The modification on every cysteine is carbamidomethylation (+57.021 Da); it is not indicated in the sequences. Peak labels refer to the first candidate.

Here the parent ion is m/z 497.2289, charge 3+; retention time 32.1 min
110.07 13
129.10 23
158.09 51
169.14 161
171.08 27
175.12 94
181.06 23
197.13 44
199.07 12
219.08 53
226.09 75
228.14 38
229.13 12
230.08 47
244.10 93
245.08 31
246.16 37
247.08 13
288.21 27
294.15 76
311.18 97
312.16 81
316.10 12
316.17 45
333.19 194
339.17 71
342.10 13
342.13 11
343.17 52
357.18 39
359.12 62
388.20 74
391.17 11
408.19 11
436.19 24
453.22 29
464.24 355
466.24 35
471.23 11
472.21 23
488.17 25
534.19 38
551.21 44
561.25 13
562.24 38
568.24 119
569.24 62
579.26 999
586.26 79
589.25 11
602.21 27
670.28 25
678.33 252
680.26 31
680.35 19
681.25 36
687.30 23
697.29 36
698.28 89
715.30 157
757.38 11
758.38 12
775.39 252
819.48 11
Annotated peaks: y1-NH3 = 158.09, internal PV-CO = 169.14, y1 = 175.12, internal PV = 197.13, internal MS = 219.08, b2-H2O = 226.09, internal NI = 228.14, y2-NH3 = 229.13, internal ND = 230.08, b2 = 244.10, internal DE = 245.08, y2 = 246.16, internal DM = 247.08, internal PVD = 312.16, y3-NH3 = 316.17, y3 = 333.19, b3-H2O = 339.17, internal DEP = 342.13, internal IND = 343.17, b3 = 357.18, internal NDE = 359.12, y7^2 = 388.20, b4-H2O = 453.22, y4 = 464.24, b4 = 471.23, internal INDE = 472.21, y5-H2O = 561.25, b5-H2O = 568.24, y5 = 579.26, b5 = 586.26, y6 = 678.33, a6 = 687.30, b6-H2O = 697.29, b6-NH3 = 698.28, b6 = 715.30, y7-H2O = 757.38, y7 = 775.39
Rank 1: ENINDEPVDMSAR
Confidence: high
Modified residues: none
Explained intensity: 83%
Cleavages seen: 11 of 12
Protein: Transcriptional repressor p66-beta (GATAD2B, Q8WXI9)
Location: 98-110
Neutral mass: 1488.665 Da

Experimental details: Organism(s): Homo sapiens. Digestion: trypsin. The spectra were recorded with HCD fragmentation.